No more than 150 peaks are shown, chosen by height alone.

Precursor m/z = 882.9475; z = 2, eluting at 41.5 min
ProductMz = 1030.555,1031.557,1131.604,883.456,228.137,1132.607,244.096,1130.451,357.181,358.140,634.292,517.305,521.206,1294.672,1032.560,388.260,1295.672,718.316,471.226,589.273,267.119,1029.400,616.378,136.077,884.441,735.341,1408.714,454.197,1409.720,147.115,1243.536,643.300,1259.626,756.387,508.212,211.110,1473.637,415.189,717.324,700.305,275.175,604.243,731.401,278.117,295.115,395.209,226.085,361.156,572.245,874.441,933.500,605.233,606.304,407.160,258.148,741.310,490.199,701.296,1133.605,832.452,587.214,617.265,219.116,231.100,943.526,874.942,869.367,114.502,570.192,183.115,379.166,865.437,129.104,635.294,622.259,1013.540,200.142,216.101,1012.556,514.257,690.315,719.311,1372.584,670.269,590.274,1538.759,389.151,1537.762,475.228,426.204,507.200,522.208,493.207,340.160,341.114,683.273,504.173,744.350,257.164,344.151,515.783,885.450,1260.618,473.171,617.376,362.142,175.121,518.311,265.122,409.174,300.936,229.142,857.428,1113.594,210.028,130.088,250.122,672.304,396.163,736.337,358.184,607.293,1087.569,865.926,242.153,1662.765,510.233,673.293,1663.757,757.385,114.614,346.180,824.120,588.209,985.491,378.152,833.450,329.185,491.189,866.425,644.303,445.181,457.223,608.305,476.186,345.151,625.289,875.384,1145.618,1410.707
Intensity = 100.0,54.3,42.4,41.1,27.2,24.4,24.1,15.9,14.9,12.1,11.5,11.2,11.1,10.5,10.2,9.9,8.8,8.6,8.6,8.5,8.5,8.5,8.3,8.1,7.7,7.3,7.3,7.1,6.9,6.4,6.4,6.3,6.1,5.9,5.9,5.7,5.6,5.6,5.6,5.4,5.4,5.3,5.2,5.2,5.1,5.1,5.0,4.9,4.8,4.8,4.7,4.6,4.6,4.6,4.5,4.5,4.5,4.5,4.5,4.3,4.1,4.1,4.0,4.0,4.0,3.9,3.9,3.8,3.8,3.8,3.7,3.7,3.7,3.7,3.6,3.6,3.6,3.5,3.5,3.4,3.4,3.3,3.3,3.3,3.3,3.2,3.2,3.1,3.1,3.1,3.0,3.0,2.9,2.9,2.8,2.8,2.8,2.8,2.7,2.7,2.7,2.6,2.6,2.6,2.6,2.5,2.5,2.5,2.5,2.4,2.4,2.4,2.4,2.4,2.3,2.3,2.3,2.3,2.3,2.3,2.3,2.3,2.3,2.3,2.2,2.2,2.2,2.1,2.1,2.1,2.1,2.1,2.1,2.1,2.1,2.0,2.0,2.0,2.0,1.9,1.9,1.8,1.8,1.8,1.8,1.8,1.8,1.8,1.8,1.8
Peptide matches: {"INENYTPTTDVELQK": "99%"}
Mods: none
Elemental formula: C76H121N19O29
Monoisotopic mass: 1763.8578 Da
Mass error: +12.8 ppm
Intensity explained: 64%
Precursor neutral mass: 1763.880 Da
Assigned peaks: 129.104 -> y1-H2O | 130.088 -> y1-NH3 | 136.077 -> immonium Y | 147.115 -> y1 | 200.142 -> a2 | 211.110 -> b2-NH3 | 216.101 -> internal-NE-CO | 226.085 -> internal-NE-H2O | 228.137 -> b2 | 229.142 -> b2 isotope | 242.153 -> internal-LQ | 244.096 -> internal-NE | 250.122 -> internal-NY-CO | 257.164 -> y2-H2O | 258.148 -> y2-NH3 | 265.122 -> internal-YT | 275.175 -> y2 | 278.117 -> internal-NY | 329.185 -> a3 | 344.151 -> internal-DVE | 357.181 -> b3 | 358.140 -> internal-NEN | 358.184 -> b3 isotope | 361.156 -> internal-NYT-H2O | 379.166 -> internal-NYT | 388.260 -> y3 | 389.151 -> internal-ENY-H2O | 407.160 -> internal-ENY | 415.189 -> internal-PTTD | 454.197 -> b4-NH3 | 471.226 -> b4 | 508.212 -> internal-ENYT | 514.257 -> internal-PTTDV | 515.783 -> y9 2+ | 517.305 -> y4 | 518.311 -> y4 isotope | 521.206 -> internal-NENY | 522.208 -> internal-NENY isotope | 616.378 -> y5 | 617.265 -> b5-NH3 | 617.376 -> y5 isotope | 634.292 -> b5 | 635.294 -> b5 isotope | 643.300 -> internal-PTTDVE | 644.303 -> internal-PTTDVE isotope | 717.324 -> b6-H2O | 718.316 -> b6-NH3 | 731.401 -> y6 | 735.341 -> b6 | 832.452 -> y7 | 833.450 -> y7 isotope | 874.441 -> precursor-NH3 2+ | 874.942 -> precursor-NH3 2+ isotope | 933.500 -> y8 | 1030.555 -> y9 | 1031.557 -> y9 isotope | 1032.560 -> y9 2nd isotope | 1113.594 -> y10-H2O | 1131.604 -> y10 | 1132.607 -> y10 isotope | 1133.605 -> y10 2nd isotope | 1294.672 -> y11 | 1295.672 -> y11 isotope | 1408.714 -> y12 | 1409.720 -> y12 isotope | 1537.762 -> y13 | 1538.759 -> y13 isotope

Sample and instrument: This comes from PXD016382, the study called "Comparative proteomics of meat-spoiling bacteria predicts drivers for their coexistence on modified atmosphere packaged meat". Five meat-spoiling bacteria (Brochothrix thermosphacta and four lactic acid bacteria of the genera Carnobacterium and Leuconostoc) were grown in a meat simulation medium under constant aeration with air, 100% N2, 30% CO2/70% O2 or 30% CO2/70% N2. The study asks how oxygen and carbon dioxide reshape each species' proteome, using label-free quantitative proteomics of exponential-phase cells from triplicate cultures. Experimental condition: material: bacterial cells; medium: meat simulation medium; time: exponential growth phase. For digestion, trypsin was used. Instrument = Q Exactive HF-X; fragmentation = HCD.